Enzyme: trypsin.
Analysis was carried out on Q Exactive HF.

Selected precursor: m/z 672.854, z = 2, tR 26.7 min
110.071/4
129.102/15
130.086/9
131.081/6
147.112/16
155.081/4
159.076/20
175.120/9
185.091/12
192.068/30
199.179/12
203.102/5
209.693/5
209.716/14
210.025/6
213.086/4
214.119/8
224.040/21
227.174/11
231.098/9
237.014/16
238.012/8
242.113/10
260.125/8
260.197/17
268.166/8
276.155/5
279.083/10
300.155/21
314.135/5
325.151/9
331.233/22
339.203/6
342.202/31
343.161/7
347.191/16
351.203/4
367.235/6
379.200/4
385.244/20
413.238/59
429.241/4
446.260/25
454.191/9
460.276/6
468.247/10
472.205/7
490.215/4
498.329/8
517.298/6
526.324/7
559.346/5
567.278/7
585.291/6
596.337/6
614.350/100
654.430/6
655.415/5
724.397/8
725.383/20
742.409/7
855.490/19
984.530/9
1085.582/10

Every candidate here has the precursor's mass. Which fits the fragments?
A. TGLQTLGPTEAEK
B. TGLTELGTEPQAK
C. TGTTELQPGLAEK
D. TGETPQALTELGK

Result: C, TGTTELQPGLAEK. Matches (b and y ions) = 5 for A, 2 for B, 13 for C and 3 for D.

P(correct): 99%
Fragment matches: 614.350 (y6+), 725.383 (y7-NH3+), 159.076 (b2+), 855.490 (y8+), 347.191 (y3+), 147.112 (y1+), 129.102 (y1-H2O+), 242.113 (b3-H2O+), 1085.582 (y10+), 468.247 (internal-ELQP), 984.530 (y9+), 130.086 (y1-NH3+), 260.125 (b3+), 268.166 (internal-PGL), 724.397 (y7-H2O+), 472.205 (b5-H2O+), 343.161 (b4-H2O+), 742.409 (y7+), 585.291 (b6-H2O+), 517.298 (y5+), 131.081 (a2+), 596.337 (y6-H2O+), 460.276 (y4+), 339.203 (internal-LQP), 276.155 (y2+), 490.215 (b5+)